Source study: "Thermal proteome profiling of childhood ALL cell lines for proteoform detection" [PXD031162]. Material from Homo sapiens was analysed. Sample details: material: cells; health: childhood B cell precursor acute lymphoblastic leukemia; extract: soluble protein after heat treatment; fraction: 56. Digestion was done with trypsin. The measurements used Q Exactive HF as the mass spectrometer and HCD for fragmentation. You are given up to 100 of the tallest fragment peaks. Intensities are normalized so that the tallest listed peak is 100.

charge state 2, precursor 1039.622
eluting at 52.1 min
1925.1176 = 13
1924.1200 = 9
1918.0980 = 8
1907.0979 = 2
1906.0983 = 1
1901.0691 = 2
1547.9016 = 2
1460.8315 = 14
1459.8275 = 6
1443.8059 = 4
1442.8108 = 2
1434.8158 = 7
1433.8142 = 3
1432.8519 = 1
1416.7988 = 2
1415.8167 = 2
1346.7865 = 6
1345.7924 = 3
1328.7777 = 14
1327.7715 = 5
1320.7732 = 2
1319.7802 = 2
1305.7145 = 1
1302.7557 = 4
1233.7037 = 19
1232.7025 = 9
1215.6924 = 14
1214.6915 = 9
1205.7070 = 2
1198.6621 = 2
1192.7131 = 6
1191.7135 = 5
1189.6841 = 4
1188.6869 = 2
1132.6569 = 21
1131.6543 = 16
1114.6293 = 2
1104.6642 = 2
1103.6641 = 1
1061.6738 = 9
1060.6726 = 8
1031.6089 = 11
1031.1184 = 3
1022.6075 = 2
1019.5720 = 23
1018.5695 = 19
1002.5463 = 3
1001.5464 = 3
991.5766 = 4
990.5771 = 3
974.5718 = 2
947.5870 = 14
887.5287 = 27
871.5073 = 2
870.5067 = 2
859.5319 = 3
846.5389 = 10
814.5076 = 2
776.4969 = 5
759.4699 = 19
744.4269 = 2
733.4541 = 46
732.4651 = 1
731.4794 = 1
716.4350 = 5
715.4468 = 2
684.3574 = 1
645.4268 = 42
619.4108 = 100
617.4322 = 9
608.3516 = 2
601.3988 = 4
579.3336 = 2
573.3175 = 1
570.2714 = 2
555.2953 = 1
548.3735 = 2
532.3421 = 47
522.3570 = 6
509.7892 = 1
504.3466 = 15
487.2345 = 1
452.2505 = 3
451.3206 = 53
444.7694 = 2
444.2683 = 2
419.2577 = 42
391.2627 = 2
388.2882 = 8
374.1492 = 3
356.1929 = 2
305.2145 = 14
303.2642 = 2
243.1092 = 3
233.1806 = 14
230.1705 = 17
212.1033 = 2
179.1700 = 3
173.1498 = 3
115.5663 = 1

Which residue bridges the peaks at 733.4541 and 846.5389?
The residue matching the gap of 113.0848 is leucine or isoleucine (L/I), residue mass 113.0841.

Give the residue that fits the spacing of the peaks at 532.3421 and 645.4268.
The distance between the peaks is 113.0847, which fits the residue mass of leucine or isoleucine (L/I), 113.0841.

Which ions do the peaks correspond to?
451.3206	y1
522.3570	y2
619.4108	y3
733.4541	y4
846.5389	y5
947.5870	y6
1060.6726	y7
1191.7135	y8
1319.7802	y9
1433.8142	y10
419.2577	b1
532.3421	b2
645.4268	b3
759.4699	b4
887.5287	b5
1018.5695	b6
1131.6543	b7
1232.7025	b8
1345.7924	b9
1459.8275	b10
601.3988	y3-H2O
715.4468	y4-H2O
1416.7988	y10-NH3
870.5067	b5-NH3
1001.5464	b6-NH3
1114.6293	b7-NH3
1214.6915	b8-H2O
1327.7715	b9-H2O
1442.8108	b10-NH3
391.2627	a1
504.3466	a2
617.4322	a3
731.4794	a4
859.5319	a5
990.5771	a6
1103.6641	a7
212.1033	internal NP
243.1092	internal NQ
356.1929	internal INQ
374.1492	internal NQM
487.2345	internal INQM
305.2145	tag ion
991.5766	a6 isotope
1002.5463	b6-NH3 isotope
1019.5720	b6 isotope
1061.6738	y7 isotope
1132.6569	b7 isotope
1192.7131	y8 isotope
1215.6924	b8-H2O isotope
1320.7732	y9 isotope

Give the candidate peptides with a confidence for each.
(tmtpro)-NLINQMLTINPAK(tmtpro)
Reliability: 99%
Next best: none

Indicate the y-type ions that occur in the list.
y1, y2, y3, y4, y5, y6, y7, y8, y9 and y10.